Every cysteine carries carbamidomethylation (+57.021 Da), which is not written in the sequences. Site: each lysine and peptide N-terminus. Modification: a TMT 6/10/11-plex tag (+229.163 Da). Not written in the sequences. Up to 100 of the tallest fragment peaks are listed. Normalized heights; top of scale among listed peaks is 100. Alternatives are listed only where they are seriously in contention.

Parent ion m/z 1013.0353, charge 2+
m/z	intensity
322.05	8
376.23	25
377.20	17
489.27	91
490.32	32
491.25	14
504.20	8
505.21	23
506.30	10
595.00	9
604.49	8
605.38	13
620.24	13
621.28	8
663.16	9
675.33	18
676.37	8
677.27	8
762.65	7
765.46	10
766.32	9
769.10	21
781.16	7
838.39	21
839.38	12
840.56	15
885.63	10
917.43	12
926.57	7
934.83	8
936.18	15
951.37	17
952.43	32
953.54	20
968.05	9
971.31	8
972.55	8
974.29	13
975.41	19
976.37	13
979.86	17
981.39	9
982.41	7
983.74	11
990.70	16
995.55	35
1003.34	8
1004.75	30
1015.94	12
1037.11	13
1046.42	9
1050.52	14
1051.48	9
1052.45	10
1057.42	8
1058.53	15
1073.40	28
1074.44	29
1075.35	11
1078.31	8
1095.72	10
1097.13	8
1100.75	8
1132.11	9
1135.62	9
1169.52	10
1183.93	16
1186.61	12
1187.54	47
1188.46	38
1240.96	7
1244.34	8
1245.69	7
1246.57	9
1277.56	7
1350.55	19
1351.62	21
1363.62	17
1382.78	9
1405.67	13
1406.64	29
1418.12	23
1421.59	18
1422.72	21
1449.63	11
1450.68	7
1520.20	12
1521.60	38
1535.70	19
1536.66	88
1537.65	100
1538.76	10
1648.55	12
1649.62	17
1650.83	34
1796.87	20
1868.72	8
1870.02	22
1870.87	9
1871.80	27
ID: unidentified
Precursor neutral mass: 2024.056 Da

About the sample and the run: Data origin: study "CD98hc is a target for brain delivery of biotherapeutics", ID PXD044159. The material is from Homo sapiens. For digestion, trypsin was used. Instrument and fragmentation method: Orbitrap Fusion, CID. Low-resolution MS/MS; allow 0.5 m/z on fragment masses.